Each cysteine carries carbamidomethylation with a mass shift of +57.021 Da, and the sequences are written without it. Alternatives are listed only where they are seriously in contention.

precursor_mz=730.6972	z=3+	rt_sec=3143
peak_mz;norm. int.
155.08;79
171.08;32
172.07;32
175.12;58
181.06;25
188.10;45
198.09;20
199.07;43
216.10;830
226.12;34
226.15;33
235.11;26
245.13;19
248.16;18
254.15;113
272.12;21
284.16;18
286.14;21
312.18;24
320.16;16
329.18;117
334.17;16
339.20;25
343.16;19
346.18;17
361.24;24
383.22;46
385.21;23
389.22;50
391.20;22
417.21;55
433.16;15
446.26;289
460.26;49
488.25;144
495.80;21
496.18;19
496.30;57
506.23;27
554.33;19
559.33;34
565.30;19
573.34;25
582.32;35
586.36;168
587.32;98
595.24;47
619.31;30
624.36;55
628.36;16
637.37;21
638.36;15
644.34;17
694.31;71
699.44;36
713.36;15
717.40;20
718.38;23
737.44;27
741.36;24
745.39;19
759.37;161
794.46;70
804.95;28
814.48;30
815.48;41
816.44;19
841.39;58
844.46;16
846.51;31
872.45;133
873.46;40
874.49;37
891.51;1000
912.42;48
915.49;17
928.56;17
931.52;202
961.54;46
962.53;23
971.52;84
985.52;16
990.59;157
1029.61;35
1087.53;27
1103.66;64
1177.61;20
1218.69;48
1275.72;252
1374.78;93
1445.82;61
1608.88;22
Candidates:
1. DAGHDVVFATSEDFLPQLTK [secure, 99%]
Theoretical neutral mass: 2189.0641 Da | Error: +2.6 ppm | Explained intensity: 23% | Protein: Glycosyl transferase (RAM_04625, A0A9R0NRP5) | Species: Amycolatopsis mediterranei | Observed mass: 2189.070 Da
Peak annotations:
- y2, 248.16
- y3, 361.24
- y5, 586.36
- y6, 699.44
- y7, 846.51
- y8, 961.54
- y10, 1177.61
- b5, 496.18
- b6, 595.24
- b7, 694.31
- b8, 841.39
- b9, 912.42
- a3, 216.10
- FAT internal, 320.16
- LPQ internal, 339.20
- TSED internal, 433.16
Probable second peptide in the scan: TNLPGVYAVGDIVPGLQLAHR [z=3] - y1 175.12, y2 312.18, b3 329.18, y3 383.22, y4 496.30, b6 582.32, y5 624.36, y6 737.44, b7 745.39, y7 794.46, y8 891.51, b9 915.49, y9 990.59, b11 1087.53, y10 1103.66, y11 1218.69, y12 1275.72, y13 1374.78, y14 1445.82, y15 1608.88

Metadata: The biological material was derived from Amycolatopsis mediterranei S699. The sample: material: cells. enzyme=trypsin. Spectra from Q Exactive.